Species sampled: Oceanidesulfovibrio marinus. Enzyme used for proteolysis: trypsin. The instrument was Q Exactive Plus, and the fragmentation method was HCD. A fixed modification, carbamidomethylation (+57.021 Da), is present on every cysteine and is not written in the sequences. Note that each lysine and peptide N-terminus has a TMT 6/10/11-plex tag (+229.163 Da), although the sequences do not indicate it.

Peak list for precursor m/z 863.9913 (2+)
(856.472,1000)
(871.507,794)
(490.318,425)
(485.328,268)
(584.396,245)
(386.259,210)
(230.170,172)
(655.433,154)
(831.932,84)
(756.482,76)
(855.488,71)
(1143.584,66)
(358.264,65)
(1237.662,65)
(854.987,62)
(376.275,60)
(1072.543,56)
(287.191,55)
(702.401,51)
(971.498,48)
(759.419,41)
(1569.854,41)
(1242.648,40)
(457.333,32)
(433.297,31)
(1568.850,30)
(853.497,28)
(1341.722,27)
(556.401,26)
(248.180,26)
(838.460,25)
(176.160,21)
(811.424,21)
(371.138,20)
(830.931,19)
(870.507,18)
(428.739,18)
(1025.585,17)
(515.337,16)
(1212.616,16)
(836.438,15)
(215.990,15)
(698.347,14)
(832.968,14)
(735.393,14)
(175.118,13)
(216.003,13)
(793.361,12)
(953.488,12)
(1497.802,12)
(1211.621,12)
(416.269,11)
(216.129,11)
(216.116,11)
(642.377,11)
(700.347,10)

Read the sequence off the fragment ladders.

Precursor (2+) at m/z 863.9913: neutral mass 1725.968 Da.

We read the y series from the C-terminus, starting from water plus a proton (19.018):
y1 376.275: +357.257 = K(+229.16)
y2 433.297: +57.022 = G
y3 490.318: +57.021 = G
y5 702.401: +212.083 = tentatively D + P, order unknown
y6 759.419: +57.018 = G
y7 856.472: +97.053 = P
y8 971.498: +115.026 = D
y9 1072.543: +101.045 = T
y10 1143.584: +71.041 = A
y11 1242.648: +99.064 = V
y12 1341.722: +99.074 = V
The whole peptide (MH+) lies 385.25 above the last y ion, matching tentatively R, or G + V, after taking off the terminal +229.16, order unknown

The b series goes from the N-terminus, and its starting value is a proton (1.007):
b1 287.191: +286.184 = G with the terminal +229.16
b2 386.259: +99.068 = V
b3 485.328: +99.069 = V
b4 584.396: +99.068 = V
b5 655.433: +71.037 = A
b6 756.482: +101.049 = T
b7 871.507: +115.025 = D
b9 1025.585: +154.078 = tentatively G + P, order unknown
b11 1237.662: +212.077 = tentatively D + P, order unknown
Last b -> MH+ - H2O (whole peptide): 471.30 = tentatively K(+229.16) + N, order unknown

Result: GVVVATDPG{212.077}GGK, incomplete where a mass is shown.

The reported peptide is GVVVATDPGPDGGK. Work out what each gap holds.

212.077: PD, 212.080 by calculation
Peptide mass: 1725.967 Da (calculated).

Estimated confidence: 99%
What each peak is:
cleaved tag: 230.170
b1: 287.191
a2: 358.264
y1: 376.275
b2: 386.259
y2-NH3: 416.269
y7²⁺: 428.739
y2: 433.297
a3: 457.333
b3: 485.328
y3: 490.318
a4: 556.401
b4: 584.396
b5: 655.433
y5: 702.401
b6: 756.482
y6: 759.419
y7-H2O: 838.460
b7-H2O: 853.497
precursor-H2O²⁺: 854.987
precursor-H2O²⁺+i: 855.488
y7: 856.472
b7: 871.507
y8-H2O: 953.488
y8: 971.498
b9: 1025.585
y9: 1072.543
y10: 1143.584
b11: 1237.662
y11: 1242.648
y12: 1341.722